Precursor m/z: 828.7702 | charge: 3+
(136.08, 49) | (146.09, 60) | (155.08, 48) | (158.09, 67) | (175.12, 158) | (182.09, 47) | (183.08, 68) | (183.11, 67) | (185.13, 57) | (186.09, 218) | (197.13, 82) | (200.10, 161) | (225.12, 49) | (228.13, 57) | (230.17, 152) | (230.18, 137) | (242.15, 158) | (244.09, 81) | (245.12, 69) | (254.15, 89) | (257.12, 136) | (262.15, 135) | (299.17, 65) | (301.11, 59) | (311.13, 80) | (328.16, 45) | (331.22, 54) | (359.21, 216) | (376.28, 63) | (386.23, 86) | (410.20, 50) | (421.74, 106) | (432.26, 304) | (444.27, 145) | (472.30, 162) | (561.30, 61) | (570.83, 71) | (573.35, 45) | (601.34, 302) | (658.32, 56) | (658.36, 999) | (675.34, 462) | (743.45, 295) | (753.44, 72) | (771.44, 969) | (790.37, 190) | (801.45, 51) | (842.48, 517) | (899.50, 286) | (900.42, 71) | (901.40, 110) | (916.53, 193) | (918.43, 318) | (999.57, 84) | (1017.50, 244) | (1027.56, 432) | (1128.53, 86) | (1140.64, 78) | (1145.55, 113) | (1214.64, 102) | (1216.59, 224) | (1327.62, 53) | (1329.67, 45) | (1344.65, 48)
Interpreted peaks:
175.12 → y1 +R
262.15 → y2 +S
432.26 → y4 +GL
561.30 → y5 +E
675.34 → y6 +N
790.37 → y7 +D
918.43 → y8 +Q
1017.50 → y9 +V
1145.55 → y10 +Q
1216.59 → y11 +A
1344.65 → y12 +Q
359.21 → b1 +[TMT6plex]-E
472.30 → b2 +L
601.34 → b3 +E
658.36 → b4 +G
771.44 → b5 +L
842.48 → b6 +A
899.50 → b7 +G
1027.56 → b8 +Q
1140.64 → b9 +L
158.09 → y1-NH3
245.12 → y2-NH3
658.32 → y6-NH3
900.42 → y8-H2O
901.40 → y8-NH3
1128.53 → y10-NH3
1327.62 → y12-NH3
753.44 → b5-H2O
331.22 → a1
573.35 → a3
743.45 → a5
999.57 → a8
185.13 → internal LA
186.09 → internal GQ
200.10 → internal QA
228.13 → internal QV
242.15 → internal QL
244.09 → internal QD
257.12 → internal AGQ
299.17 → internal GQL
301.11 → internal NEG
328.16 → internal QAQ
230.17 → cleaved tag
ID: [TMT6plex]-ELEGLAGQLQAQVQDNEGLSR (confidence 99%)
Theoretical neutral mass: 2483.2819 Da; Mass error: +2.8 ppm; Matched intensity: 83%; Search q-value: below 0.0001; Source protein: Golgin subfamily A member 2 (GOLGA2, Q08379); Species: Homo sapiens; Residues the ladder does not order: G18-L19

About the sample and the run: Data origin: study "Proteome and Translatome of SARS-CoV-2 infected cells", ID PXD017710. The sample is from Homo sapiens. Sample details: run type: fraction series; material: cells; fraction: 3. The enzyme used for digestion was trypsin. The spectra come from Q Exactive HF, and fragmentation was by HCD.